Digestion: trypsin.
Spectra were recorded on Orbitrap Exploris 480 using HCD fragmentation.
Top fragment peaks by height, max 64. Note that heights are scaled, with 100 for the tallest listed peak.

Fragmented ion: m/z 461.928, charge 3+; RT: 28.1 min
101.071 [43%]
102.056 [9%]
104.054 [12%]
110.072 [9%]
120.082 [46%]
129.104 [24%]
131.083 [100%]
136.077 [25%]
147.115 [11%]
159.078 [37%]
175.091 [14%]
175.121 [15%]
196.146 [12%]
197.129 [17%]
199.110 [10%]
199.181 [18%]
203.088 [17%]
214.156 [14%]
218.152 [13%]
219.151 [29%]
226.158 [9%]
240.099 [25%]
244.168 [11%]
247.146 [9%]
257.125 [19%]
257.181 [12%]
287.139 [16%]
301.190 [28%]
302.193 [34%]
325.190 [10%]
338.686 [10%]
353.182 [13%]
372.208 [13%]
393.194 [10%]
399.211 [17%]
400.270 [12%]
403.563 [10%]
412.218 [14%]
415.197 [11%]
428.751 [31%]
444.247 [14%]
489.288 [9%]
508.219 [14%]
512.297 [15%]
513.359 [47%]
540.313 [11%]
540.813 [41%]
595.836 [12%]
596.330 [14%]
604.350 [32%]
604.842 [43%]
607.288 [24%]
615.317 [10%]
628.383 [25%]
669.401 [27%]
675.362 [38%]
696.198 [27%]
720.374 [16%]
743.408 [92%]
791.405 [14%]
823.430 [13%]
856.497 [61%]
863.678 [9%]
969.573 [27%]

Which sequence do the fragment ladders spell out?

The precursor sits at m/z 461.928 with charge 3+, so the neutral mass is 1382.762 Da.

y series, read from the C-terminus, beginning at water plus a proton (19.018):
y1 147.115: +128.097 = K
y2 244.168: +97.053 = P
y3 400.270: +156.102 = R
y4 513.359: +113.089 = L/I
y5 628.383: +115.024 = D
y6 743.408: +115.025 = D
y7 856.497: +113.089 = L/I
y8 969.573: +113.076 = L/I
Remaining mass between the last y ion and MH+: 414.20 = a stretch of undetermined residues

b ladder as read from the N-terminus, with a proton (1.007) as the base:
b2 159.078: +158.071 = a gap that may be A + S, or G + T (this step gives no order)
b3 287.139: +128.061 = Q
b4 415.197: +128.058 = Q

So far the sequence reads {158.071}QQLLDDLRPK, with masses in place of the unread parts. L stands for leucine or isoleucine, which have the same mass.

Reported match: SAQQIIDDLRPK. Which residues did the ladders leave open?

SA weighs 158.069, for the gap of 158.071.
Calculated mass 1382.752 Da; observed 1382.762 Da.

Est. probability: 0.99
Ions assigned:
101.071	immonium Q
129.104	y1-H2O
131.083	a2
147.115	y1
159.078	b2
226.158	y2-H2O
244.168	y2
257.125	internal QQ
257.181	y4++
287.139	b3
372.208	y6++
400.270	y3
415.197	b4
428.751	y7++
513.359	y4
540.313	y9-H2O++
540.813	y9-NH3++
604.350	y10-H2O++
604.842	y10-NH3++
628.383	y5
743.408	y6
856.497	y7
969.573	y8